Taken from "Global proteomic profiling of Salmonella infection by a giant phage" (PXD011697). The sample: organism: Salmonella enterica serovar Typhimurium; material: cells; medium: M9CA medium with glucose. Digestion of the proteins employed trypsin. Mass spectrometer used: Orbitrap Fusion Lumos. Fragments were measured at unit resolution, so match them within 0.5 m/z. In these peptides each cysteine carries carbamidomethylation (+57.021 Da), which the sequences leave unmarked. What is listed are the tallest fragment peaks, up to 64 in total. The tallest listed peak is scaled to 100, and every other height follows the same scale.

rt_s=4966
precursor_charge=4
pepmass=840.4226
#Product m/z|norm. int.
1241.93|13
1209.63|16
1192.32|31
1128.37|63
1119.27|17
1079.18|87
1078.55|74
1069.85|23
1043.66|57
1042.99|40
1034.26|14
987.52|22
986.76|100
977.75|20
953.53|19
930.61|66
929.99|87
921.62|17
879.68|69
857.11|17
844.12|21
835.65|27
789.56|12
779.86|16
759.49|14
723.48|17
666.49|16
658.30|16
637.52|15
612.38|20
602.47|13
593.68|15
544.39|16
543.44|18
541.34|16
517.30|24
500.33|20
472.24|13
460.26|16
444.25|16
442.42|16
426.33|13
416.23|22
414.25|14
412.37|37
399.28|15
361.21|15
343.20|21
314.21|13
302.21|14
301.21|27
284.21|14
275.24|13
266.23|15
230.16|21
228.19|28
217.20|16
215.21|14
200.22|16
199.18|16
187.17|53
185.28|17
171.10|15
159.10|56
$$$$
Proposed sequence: DANDTGSTDVQVALLTAQINHLQGHFAEHKK
Estimated confidence: 80%
Other candidates: GENDSGSTEVQVALLTAQINHLQGHFAEHKK (prob. 20%)
More than one peptide fits the precursor and some of the fragments.
Precursor neutral mass: 3357.661 Da
Assigned peaks, taking the likeliest candidate:
| m/z | ion |
|---|---|
| 275.24 | y(2) |
| 412.37 | y(3) |
| 612.38 | y(5) |
| 759.49 | y(6) |
| 953.53 | y(8) |
| 666.49 | y(11)++ |
| 723.48 | y(12)++ |
| 844.12 | y(14)++ |
| 879.68 | y(15)++ |
| 929.99 | y(16)++ |
| 986.76 | y(17)++ |
| 1042.99 | y(18)++ |
| 1078.55 | y(19)++ |
| 1128.37 | y(20)++ |
| 1192.32 | y(21)++ |
| 1241.93 | y(22)++ |
| 187.17 | b(2) |
| 301.21 | b(3) |
| 416.23 | b(4) |
| 517.30 | b(5) |
| 1034.26 | y(18)-H2O++ |
| 1069.85 | y(19)-H2O++ |
| 284.21 | b(3)-NH3 |
| 159.10 | a(2) |
| 541.34 | y(4) or y(9)++ |